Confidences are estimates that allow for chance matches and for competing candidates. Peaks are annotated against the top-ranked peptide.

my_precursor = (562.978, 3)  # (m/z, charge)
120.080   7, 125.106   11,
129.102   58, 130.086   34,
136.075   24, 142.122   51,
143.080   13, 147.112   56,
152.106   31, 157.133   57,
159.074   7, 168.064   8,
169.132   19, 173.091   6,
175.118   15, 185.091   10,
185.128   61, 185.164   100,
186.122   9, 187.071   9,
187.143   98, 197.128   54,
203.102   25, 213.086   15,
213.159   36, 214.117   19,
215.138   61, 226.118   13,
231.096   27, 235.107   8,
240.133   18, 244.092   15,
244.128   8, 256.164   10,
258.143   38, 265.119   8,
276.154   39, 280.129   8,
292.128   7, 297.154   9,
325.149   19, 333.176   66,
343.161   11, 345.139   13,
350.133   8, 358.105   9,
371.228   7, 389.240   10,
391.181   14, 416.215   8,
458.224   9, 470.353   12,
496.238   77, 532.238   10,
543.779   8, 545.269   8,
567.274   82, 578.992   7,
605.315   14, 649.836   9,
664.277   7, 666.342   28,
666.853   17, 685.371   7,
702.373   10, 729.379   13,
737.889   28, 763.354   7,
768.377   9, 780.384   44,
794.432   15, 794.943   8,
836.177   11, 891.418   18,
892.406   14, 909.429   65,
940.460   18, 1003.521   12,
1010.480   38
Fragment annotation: 147.112 [y1] | 276.154 [y2] | 389.240 [y3] | 1003.521 [y8] | 666.853 [y11^2+] | 702.373 [y12^2+] | 737.889 [y13^2+] | 794.432 [y14^2+] | 213.159 [b2] | 129.102 [y1-H2O] | 130.086 [y1-NH3] | 258.143 [y2-H2O] | 371.228 [y3-H2O] | 729.379 [y13-NH3^2+] | 185.164 [a2]
Candidate peptides:
1. VLAASNKDLEKEIEK - firm, 99%
PTMs: none
Molecular formula: C73H127N19O26
Matched intensity: 25%
From protein: Nitrogen assimilation regulatory protein NtrX (ntrX, A0A0K2G9K9)
Position in protein: 276-290
Residues the ladder does not order: S5-K7, D8-E12
Probable co-eluting peptide: LAATYTIDEK, charge 2, m/z 562.79; its peaks: 185.128 [b2] | 256.164 [b3] | 391.181 [y3] | 605.315 [y5] | 768.377 [y6] | 940.460 [y8]

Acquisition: The sample was obtained from Nitrospira moscoviensis. Experimental condition: run type: fraction series; strain: M-1; genome: NZ_CP011801.1; material: cells; medium: NOB mineral salts medium with nitrite; setting: membrane bioreactor, steady state; extract: soluble protein fraction, high pH reversed-phase fractionated; fraction: high pH fraction 2. Proteolysis: trypsin. Spectra from Q Exactive.